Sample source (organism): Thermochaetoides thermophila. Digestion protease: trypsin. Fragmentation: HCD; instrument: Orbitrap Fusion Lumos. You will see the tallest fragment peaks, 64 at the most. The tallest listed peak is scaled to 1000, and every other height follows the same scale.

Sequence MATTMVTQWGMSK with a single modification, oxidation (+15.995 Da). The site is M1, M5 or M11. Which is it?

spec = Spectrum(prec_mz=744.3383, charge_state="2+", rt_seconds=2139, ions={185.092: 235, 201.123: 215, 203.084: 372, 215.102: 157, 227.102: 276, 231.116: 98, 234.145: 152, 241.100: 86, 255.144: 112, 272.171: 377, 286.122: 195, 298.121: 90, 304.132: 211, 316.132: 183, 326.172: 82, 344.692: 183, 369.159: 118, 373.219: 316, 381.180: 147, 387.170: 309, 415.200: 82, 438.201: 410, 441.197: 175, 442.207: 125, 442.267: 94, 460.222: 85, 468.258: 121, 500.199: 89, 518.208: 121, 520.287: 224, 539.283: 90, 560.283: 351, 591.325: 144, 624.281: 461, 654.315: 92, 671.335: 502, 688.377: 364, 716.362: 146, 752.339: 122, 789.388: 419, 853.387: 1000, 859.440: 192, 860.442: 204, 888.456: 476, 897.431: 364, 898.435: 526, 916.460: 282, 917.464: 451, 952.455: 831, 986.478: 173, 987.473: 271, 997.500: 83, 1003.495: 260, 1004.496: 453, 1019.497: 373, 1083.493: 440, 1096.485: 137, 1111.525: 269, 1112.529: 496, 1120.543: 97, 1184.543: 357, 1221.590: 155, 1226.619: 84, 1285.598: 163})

Modification at M11 explains y5 at 624.281, y7 at 853.387 and y8 at 952.455; modification at M5 does not. What is seen for y5 at 624.281, y7 at 853.387 and y8 at 952.455 fits M11 and does not fit M1. The modification is on M11: MATTMVTQWGM[+15.9949]SK.

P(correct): 99%
What each peak is:
234.145 y2
381.180 y3
438.201 y4
624.281 y5
752.339 y6
853.387 y7
952.455 y8
1083.493 y9
1184.543 y10
1285.598 y11
203.084 b2
304.132 b3
560.283 y5-CH4SO
789.388 y7-CH4SO
888.456 y8-CH4SO
1019.497 y9-CH4SO
1120.543 y10-CH4SO
1221.590 y11-CH4SO
286.122 b3-H2O
387.170 b4-H2O
518.208 b5-H2O
460.222 int. MVTQ
Likely co-fragmented peptide: KLAENDPEVDLSGNGPAFTPR, charge 3, m/z 743.04; its peaks: y2 272.171, y3 373.219, b4 442.267, y4 520.287, y5 591.325, b6 671.335, y6 688.377, y8 859.440, b8 897.431, y9 916.460, y10 1003.495, b10 1111.525